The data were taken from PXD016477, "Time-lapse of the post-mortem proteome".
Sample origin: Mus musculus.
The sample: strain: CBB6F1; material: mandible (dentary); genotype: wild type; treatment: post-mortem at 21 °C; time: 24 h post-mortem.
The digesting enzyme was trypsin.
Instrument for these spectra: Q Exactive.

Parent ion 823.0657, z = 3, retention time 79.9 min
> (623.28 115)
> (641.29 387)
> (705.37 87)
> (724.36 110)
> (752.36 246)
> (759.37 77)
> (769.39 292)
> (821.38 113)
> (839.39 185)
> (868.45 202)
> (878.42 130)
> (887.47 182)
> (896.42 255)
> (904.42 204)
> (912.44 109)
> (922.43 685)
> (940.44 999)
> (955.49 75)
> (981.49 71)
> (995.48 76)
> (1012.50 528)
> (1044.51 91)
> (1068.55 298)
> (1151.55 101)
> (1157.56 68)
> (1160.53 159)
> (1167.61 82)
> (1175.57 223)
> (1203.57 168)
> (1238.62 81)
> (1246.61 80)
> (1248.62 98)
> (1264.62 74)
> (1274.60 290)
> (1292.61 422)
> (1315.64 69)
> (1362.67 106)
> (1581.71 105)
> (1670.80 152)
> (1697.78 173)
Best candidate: LSLEGDHSTPPSAYGSVKPYTNF
How sure: confident, 99%
PTMs: none
Theoretical neutral mass: 2466.1703 Da
Backbone bonds with an ion: 10 of 22
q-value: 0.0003
Identified fragments: b9 940.44, b9-H2O 922.43, y9 1012.50, b13 1292.61, y5 641.29, y6 769.39, b13-H2O 1274.60, b7 752.36, y10 1175.57, b8 839.39, b12-H2O 1203.57, y5-H2O 623.28, b8-H2O 821.38, a7 724.36, a9 912.44, b16-H2O 1581.71, b22^2+ 1151.55, y11 1246.61, y9-NH3 995.48, y8 955.49, a13 1264.62, y12-H2O 1315.64, y10-H2O 1157.56